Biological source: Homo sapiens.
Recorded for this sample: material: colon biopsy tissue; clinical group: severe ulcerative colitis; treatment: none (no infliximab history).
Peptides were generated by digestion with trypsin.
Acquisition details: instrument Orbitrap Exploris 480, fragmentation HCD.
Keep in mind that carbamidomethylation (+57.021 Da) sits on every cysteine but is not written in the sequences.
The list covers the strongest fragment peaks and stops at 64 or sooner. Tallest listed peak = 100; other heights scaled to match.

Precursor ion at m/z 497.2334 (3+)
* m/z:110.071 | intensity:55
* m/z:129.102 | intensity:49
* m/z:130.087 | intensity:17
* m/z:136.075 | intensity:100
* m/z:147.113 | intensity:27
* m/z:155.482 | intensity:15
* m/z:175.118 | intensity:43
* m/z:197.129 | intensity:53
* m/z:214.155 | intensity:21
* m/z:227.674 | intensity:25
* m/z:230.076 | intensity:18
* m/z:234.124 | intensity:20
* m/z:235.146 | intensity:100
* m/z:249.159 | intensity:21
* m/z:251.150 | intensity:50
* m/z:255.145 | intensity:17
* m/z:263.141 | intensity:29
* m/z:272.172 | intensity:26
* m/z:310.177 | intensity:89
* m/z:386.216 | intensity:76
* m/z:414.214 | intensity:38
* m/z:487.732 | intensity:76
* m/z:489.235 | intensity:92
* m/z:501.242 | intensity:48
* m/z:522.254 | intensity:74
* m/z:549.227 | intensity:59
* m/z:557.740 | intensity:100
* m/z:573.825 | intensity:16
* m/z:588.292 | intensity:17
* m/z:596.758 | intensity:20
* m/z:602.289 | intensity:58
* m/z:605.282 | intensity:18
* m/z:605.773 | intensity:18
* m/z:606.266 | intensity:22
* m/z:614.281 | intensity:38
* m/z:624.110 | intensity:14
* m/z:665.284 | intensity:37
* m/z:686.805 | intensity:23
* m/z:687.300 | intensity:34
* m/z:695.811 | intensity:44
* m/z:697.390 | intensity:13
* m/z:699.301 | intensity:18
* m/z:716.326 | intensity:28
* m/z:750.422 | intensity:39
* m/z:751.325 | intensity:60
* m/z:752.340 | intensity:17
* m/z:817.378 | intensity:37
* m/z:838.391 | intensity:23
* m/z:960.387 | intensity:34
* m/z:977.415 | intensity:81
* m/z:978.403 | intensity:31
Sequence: VYLHCTNTDNPR
Probability: 0.99
Modifications: only the fixed ones
Calculated monoisotopic mass: 1488.6780 Da
Error: +0.3 ppm
Bonds covered: 11 of 11
Species: Homo sapiens
Precursor neutral mass: 1488.678 Da
Residues the ladder does not order: none
Annotated peaks:
110.071,imm H
136.075,imm Y
175.118,y1
230.076,internal DN
235.146,a2
251.150,internal LH
255.145,y2-NH3
263.141,b2
272.172,y2
386.216,y3
414.214,internal YLH
501.242,y4
549.227,y9-NH3^2+
557.740,y9^2+
602.289,y5
605.282,y10-H2O^2+
605.773,y10-NH3^2+
614.281,y10^2+
686.805,y11-H2O^2+
687.300,y11-NH3^2+
695.811,y11^2+
699.301,y6-NH3
716.326,y6
817.378,y7
960.387,y8-NH3
977.415,y8